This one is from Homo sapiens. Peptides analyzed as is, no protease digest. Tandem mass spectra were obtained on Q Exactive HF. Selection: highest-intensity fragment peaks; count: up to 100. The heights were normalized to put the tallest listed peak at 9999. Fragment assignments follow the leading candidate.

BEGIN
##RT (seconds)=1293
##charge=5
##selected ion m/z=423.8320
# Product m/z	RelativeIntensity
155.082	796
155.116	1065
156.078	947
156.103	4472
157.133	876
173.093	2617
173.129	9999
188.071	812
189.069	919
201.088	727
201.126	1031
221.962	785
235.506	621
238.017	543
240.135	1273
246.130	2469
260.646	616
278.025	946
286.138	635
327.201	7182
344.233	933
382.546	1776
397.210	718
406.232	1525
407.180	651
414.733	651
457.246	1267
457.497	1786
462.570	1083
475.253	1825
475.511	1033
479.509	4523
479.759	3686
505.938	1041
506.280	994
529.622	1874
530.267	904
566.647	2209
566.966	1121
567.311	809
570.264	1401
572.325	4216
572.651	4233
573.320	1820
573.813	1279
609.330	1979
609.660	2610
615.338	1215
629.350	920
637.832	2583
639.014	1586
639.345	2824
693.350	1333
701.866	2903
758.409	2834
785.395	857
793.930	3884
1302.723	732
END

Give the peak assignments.
- 570.264: y4
- 573.320: y8^2+
- 382.546: y8^3+
- 637.832: y9^2+ +E
- 701.866: y10^2+ +Q
- 758.409: y11^2+ +L
- 505.938: y11^3+
- 793.930: y12^2+ +A
- 529.622: y12^3+
- 572.325: y13^3+ +K
- 615.338: y14^3+ +E
- 639.014: y15^3+ +A
- 201.126: b2 +TV
- 693.350: y10-17^2+
- 785.395: y12-17^2+
- 173.129: a2
- 639.345: y15^3+ isotope

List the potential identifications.
TVAEKALQEYRKKHREE
P(correct): 99%
Could also be: nothing close